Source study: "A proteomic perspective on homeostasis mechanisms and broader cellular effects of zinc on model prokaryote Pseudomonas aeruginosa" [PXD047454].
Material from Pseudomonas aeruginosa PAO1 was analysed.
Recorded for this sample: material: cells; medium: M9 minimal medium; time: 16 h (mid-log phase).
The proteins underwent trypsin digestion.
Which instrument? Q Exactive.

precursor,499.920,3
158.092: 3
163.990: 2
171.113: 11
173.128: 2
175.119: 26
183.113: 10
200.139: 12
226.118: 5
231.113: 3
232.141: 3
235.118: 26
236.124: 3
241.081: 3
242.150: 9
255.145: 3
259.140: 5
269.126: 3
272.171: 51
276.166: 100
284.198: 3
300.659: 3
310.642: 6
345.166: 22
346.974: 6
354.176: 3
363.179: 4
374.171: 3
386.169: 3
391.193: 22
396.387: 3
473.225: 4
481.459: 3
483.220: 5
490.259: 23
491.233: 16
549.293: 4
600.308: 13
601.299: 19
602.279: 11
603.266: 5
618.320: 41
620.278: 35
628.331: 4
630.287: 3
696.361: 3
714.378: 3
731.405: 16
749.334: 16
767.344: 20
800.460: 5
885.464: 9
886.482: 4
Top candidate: HPQQEFLQVDTR (confidence 99%)
Matched intensity: 74%
Species: Pseudomonas aeruginosa
Observed mass: 1496.738 Da
Residues the ladder does not order: H1-P2
Labelled peaks: 175.119 [y(1)+], 276.166 [y(2)+], 391.193 [y(3)+], 490.259 [y(4)+], 618.320 [y(5)+], 731.405 [y(6)+], 235.118 [b(2)+], 363.179 [b(3)+], 491.233 [b(4)+], 620.278 [b(5)+], 310.642 [b(5)++], 767.344 [b(6)+], 158.092 [y(1)-NH3+], 259.140 [y(2)-NH3+], 374.171 [y(3)-NH3+], 600.308 [y(5)-H2O+], 601.299 [y(5)-NH3+], 300.659 [y(5)-H2O++], 714.378 [y(6)-NH3+], 345.166 [b(3)-H2O+], 473.225 [b(4)-H2O+], 749.334 [b(6)-H2O+], 226.118 [PQ internal], 242.150 [LQ internal], 354.176 [PQQ internal], 386.169 [QQE internal], 483.220 [PQQE internal], 630.287 [PQQEF internal]